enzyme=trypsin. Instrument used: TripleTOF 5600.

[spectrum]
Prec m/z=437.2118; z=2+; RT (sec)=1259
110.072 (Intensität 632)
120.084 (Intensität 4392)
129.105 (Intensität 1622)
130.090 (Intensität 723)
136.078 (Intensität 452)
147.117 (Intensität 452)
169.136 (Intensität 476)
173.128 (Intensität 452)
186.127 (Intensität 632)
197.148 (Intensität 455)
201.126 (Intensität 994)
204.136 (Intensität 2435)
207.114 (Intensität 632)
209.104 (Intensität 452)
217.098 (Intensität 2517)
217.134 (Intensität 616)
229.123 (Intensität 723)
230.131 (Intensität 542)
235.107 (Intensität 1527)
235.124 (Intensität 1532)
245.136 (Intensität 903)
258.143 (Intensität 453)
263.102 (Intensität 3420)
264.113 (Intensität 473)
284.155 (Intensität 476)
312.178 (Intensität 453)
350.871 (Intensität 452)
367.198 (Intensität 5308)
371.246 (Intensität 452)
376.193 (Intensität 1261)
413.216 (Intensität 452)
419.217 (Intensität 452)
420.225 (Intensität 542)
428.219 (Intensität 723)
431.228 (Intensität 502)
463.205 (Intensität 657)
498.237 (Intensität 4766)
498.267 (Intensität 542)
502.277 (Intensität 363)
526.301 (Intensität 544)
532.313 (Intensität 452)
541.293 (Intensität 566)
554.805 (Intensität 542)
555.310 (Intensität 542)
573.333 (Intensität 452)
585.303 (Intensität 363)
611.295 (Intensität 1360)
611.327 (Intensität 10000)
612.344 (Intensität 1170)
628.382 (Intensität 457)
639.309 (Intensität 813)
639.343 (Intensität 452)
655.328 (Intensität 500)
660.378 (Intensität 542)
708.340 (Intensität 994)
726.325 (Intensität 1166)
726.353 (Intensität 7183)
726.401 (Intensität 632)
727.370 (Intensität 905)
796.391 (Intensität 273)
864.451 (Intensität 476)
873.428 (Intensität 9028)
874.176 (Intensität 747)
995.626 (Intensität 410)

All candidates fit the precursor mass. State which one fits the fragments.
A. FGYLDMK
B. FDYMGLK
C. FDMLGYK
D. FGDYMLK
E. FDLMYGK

Best fit: E

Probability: 0.99
Fragment ions:
611.327  y5
873.428  precursor
726.353  y6
367.198  y3
498.237  y4
120.084  Imm-F
263.102  b2
204.136  y2
129.105  y1-H2O
235.107  a2
376.193  b3
708.340  y6-H2O
186.127  y2-H2O
136.078  Imm-Y